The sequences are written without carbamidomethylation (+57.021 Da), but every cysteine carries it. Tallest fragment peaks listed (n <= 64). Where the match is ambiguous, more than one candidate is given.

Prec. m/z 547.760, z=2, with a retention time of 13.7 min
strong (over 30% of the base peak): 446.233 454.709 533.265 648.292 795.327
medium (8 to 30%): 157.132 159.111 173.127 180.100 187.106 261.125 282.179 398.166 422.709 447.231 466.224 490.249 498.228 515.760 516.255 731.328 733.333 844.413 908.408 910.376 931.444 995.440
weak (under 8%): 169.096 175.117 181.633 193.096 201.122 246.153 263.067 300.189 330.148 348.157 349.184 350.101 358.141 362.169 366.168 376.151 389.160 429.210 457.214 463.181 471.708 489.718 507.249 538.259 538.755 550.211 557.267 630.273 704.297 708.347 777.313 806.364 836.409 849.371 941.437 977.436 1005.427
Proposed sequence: VSLM(ox)DSPSSR, 0.99
Modified residues: oxidation on M4
Chemical formula: C43H75N13O18S
Calculated monoisotopic mass: 1093.5074 Da
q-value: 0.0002
Protein match: Vacuolar protein 8 (VAC8, P39968)
Protein's organism: Saccharomyces cerevisiae
Measured neutral mass: 1093.505 Da
Peptide ends: one end was not made by the enzyme
Peak labels: y6 648.292; y7 795.327; y5 533.265; y8^2 454.709; y4 446.233; y9 995.440; y7^2 398.166; y7-CH4SO 731.328; y8 908.408; b3-H2O 282.179; y8-CH4SO 844.413; b2 187.106; internal-SL-CO 173.127; y8-CH4SO^2 422.709; precursor-CH4SO^2 515.760; y9^2 498.228; y9-CH4SO 931.444; y9-CH4SO^2 466.224; a2 159.111; internal-LM(ox) 261.125; internal-M(ox)D 263.067; precursor-H2O^2 538.755; y7-CH4SO^2 366.168; internal-SLM(ox) 348.157; internal-SL 201.122; internal-LM(ox)D 376.151; internal-SLM(ox)D 463.181; b3 300.189; y9-H2O 977.436; y1 175.117; y3 349.184; internal-SLM(ox)-H2O 330.148; y7-H2O^2 389.160; internal-M(ox)DS 350.101; b4-H2O 429.210; b2-H2O 169.096; y7-H2O 777.313

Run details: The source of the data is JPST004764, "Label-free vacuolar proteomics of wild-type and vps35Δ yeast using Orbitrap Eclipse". Derived from Saccharomyces cerevisiae. Proteolysis: trypsin. MS2 spectra: HCD, acquired on Orbitrap Eclipse.